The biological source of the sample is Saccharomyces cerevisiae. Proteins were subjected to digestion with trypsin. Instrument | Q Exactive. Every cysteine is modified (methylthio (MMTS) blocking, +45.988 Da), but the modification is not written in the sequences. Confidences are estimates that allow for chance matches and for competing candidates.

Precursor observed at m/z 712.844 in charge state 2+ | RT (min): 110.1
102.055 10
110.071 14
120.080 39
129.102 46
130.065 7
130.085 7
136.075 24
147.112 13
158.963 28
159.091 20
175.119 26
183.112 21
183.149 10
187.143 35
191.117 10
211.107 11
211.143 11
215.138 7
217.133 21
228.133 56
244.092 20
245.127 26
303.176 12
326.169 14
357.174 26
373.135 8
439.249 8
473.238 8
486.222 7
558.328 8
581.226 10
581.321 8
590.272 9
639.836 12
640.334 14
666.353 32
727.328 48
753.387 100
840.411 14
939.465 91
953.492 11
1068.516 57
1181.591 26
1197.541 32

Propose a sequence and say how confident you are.
LNEEWSSYLQR
Match confidence: 0.99

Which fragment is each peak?
ion	m/z
y1+	175.119
y2+	303.176
y5+	666.353
y6+	753.387
y7+	939.465
y8+	1068.516
y9+	1197.541
b2+	228.133
b3+	357.174
b4+	486.222
y9-H2O++	590.272
b2-NH3+	211.107
int(NE)	244.092
int(NEE)	373.135
Imm-E	102.055
Imm-Y	136.075
Imm-W	159.091

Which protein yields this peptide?
Cell cycle protein kinase DBF2 (DBF2, P22204), residues 150 to 160.

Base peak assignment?
Assignment for m/z 753.387: y6+, i.e. the last 6 residues (SSYLQR), charge 1+.

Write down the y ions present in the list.
y1, y2, y5, y6, y7, y8 and y9.